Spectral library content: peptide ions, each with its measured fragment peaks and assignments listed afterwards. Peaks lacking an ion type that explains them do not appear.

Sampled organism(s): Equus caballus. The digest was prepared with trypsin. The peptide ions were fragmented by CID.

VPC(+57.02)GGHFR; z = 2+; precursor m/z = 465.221
| 70.064 | 82 | "imm. P";
| 72.081 | 169 | "imm. V";
| 169.133 | 118 | "a(2)";
| 258.088 | 39 | "internal-PC(+57.02)";
| 322.189 | 60 | "y(2)";
| 357.162 | 16 | "b(3)";
| 367.158 | 85 | "y(6)²⁺";
| 415.687 | 999 | "y(7)²⁺";
| 456.210 | 64 | "p-H2O²⁺";
| 459.242 | 26 | "y(3)";
| 573.279 | 89 | "y(5)";
| 733.320 | 50 | "y(6)";
| 830.369 | 113 | "y(7)"
Reliability: 0.98